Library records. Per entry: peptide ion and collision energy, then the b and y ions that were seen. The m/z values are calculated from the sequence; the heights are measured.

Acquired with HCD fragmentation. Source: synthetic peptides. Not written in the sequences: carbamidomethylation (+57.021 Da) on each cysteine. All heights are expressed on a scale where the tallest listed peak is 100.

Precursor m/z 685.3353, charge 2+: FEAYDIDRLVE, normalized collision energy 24
277.118,100 (b2+); 348.155,39 (b3+); 360.213,4 (y3+); 505.733,6 (b8++); 511.219,3 (b4+);
547.280,2 (y9++); 611.801,2 (y10++); 626.246,3 (b5+); 744.425,9 (y6+); 859.452,22 (y7+);
1010.458,10 (b8+); 1022.515,28 (y8+); 1093.552,73 (y9+); 1222.595,5 (y10+)

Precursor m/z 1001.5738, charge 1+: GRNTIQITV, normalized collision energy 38
214.130,100 (b2+); 219.134,71 (y2+); 328.173,59 (b3+); 429.220,53 (b4+); 670.363,62 (b6+);
783.447,50 (b7+)

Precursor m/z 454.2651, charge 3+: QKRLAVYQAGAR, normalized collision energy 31
175.119,12 (y1+); 187.611,2 (y4++); 246.156,3 (y2+); 251.640,2 (y5++); 303.178,39 (y3+);
333.172,8 (y6++); 348.729,3 (b6++); 374.215,100 (y4+); 413.262,2 (b3+); 430.261,10 (b7++);
494.290,2 (b8++); 502.273,63 (y5+); 526.346,1 (b4+); 552.817,6 (y10++); 597.383,8 (b5+);
616.865,6 (y11++); 665.337,35 (y6+); 696.452,14 (b6+); 764.405,3 (y7+); 859.515,5 (b7+)

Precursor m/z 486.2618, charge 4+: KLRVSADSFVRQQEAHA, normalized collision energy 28
227.114,11 (y2+); 298.151,6 (y3+); 385.730,11 (b7++); 469.744,17 (y8++); 543.278,33 (y9++);
548.965,22 (b14+++); 567.620,17 (y15+++); 572.644,11 (b15+++); 586.794,33 (y10++); 605.315,100 (y16+++);
644.307,22 (y11++); 679.826,11 (y12++); 822.944,11 (b14++)

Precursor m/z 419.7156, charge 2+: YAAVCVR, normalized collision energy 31
175.119,14 (y1+); 235.108,30 (b2+); 267.147,2 (y4++); 274.187,3 (y2+); 306.145,7 (b3+);
338.184,1 (y6++); 434.218,21 (y3+); 533.286,26 (y4+); 604.324,100 (y5+); 675.361,56 (y6+)

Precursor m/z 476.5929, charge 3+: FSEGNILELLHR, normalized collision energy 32
175.119,30 (y1+); 213.135,1 (y3++); 235.108,15 (b2+); 269.677,3 (y4++); 312.178,35 (y2+);
334.198,2 (y5++); 364.150,1 (b3+); 390.740,6 (y6++); 421.172,2 (b4+); 425.262,38 (y3+);
447.282,5 (y7++); 504.303,3 (y8++); 532.814,11 (y9++); 535.215,10 (b5+); 538.346,57 (y4+);
597.336,5 (y10++); 640.852,11 (y11++); 648.299,11 (b6+); 667.389,100 (y5+); 780.473,83 (y6+);
893.557,11 (y7+); 1007.600,3 (y8+); 1064.621,9 (y9+)

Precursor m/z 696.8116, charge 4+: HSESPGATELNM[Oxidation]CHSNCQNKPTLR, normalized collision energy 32
175.119,14 (y1+); 225.098,38 (b2+); 243.655,2 (y4++); 269.616,2 (b5++); 288.203,2 (y2+);
298.127,3 (b6++); 307.703,2 (y5++); 333.646,7 (b7++); 354.141,11 (b3+); 364.724,3 (y6++);
384.170,11 (b8++); 389.251,4 (y3+); 441.173,26 (b4+); 448.691,4 (b9++); 452.226,2 (y11+++);
486.303,100 (y4+); 505.233,3 (b10++); 505.570,2 (y12+++); 508.769,4 (y8++); 554.582,5 (y13+++);
565.790,4 (y9++); 592.596,7 (y14+++); 595.247,31 (b6+); 609.306,17 (y10++); 614.398,13 (y5+);
630.291,10 (y15+++); 635.772,3 (b12++); 666.284,38 (b7+); 673.305,4 (y16+++); 677.836,21 (y11++);
706.987,6 (y17+++); 728.441,15 (y6+); 730.667,4 (y18+++); 749.674,2 (y19+++); 757.851,22 (y12++);
767.332,16 (b8+); 782.025,28 (y20+++); 811.035,6 (y21+++); 831.369,13 (y13++); 883.060,1 (y23+++);
884.854,2 (b16++); 888.390,35 (y14++); 896.374,37 (b9+); 944.932,20 (y15++); 964.870,2 (b17++);
1009.458,18 (b10+); 1016.531,3 (y8+); 1059.978,10 (y17++); 1085.920,1 (b19++); 1095.496,3 (y18++);
1123.501,4 (b11+); 1124.007,8 (y19++); 1130.573,5 (y9+); 1172.533,5 (y20++); 1216.049,2 (y21++);
1217.606,7 (y10+); 1354.664,3 (y11+)

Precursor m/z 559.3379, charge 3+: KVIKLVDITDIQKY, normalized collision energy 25
182.081,51 (y1+); 228.171,8 (b2+); 276.163,3 (y4++); 310.176,57 (y2+); 333.676,3 (y5++);
341.255,54 (b3+); 384.200,33 (y6++); 398.768,54 (b7++); 438.235,22 (y3+); 440.742,13 (y7++);
455.310,49 (b8++); 469.350,8 (b4+); 498.256,3 (y8++); 505.834,27 (b9++); 547.790,3 (y9++);
551.319,41 (y4+); 563.348,100 (b10++); 582.434,11 (b5+); 619.890,29 (b11++); 666.346,68 (y5+);
668.380,14 (y11++); 681.502,14 (b6+); 683.919,62 (b12++); 724.922,46 (y12++); 747.966,22 (b13++);
767.393,90 (y6+); 774.456,73 (y13++); 796.529,21 (b7+); 880.477,22 (y7+); 909.613,16 (b8+);
995.504,25 (y8+); 1094.573,3 (y9+); 1125.688,10 (b10+); 1238.772,5 (b11+)